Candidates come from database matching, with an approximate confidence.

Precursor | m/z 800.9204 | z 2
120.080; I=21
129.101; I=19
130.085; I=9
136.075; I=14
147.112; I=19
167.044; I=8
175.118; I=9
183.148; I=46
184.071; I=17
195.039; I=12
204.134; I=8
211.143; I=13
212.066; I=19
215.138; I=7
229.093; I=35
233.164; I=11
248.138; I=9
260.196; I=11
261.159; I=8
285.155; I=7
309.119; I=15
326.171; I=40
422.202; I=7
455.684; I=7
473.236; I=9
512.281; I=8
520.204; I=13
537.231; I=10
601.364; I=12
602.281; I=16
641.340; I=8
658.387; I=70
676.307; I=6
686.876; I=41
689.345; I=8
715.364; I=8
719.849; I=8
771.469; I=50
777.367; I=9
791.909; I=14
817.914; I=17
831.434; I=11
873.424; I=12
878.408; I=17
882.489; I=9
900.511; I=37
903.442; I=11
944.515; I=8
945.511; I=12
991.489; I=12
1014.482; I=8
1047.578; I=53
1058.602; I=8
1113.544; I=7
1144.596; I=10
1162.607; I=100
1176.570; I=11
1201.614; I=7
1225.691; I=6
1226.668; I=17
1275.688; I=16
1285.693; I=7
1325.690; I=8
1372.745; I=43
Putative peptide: NNPIDFELGGGQVIK
Estimated confidence: confident, 99%
Modified residues: none
Molecular formula: C71H113N19O23
Error: +0.4 ppm
Share of listed intensity explained: 68%
Cleavages seen: 10 of 14
Protein match: peptidylprolyl isomerase (KIW84_046115, A0A9D4XL02)
Protein's organism: Pisum sativum
Matched peaks: 120.080 Imm-F, 129.101 y1-H2O, 130.085 y1-NH3, 147.112 y1, 183.148 internal PI-CO, 211.143 internal PI, 212.066 b2-NH3, 229.093 b2, 260.196 y2, 285.155 internal GQV, 309.119 b3-NH3, 326.171 internal PID, 422.202 b4-NH3, 473.236 internal PIDF, 537.231 b5-NH3, 601.364 y6, 602.281 internal PIDFE, 658.387 y7, 686.876 y13(2+), 715.364 internal PIDFEL, 771.469 y8, 791.909 prec-H2O(2+), 900.511 y9, 1047.578 y10, 1144.596 y11-H2O, 1162.607 y11, 1275.688 y12, 1372.745 y13

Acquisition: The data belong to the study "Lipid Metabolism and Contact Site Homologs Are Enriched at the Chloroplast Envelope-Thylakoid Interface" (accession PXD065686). The analysed material came from Lathyrus oleraceus. Conditions of this sample: material: chloroplast membrane fraction; extract: sucrose gradient membrane fraction, in-gel tryptic digest. Enzyme: trypsin. The mass spectrometer used for acquisition was Orbitrap Eclipse.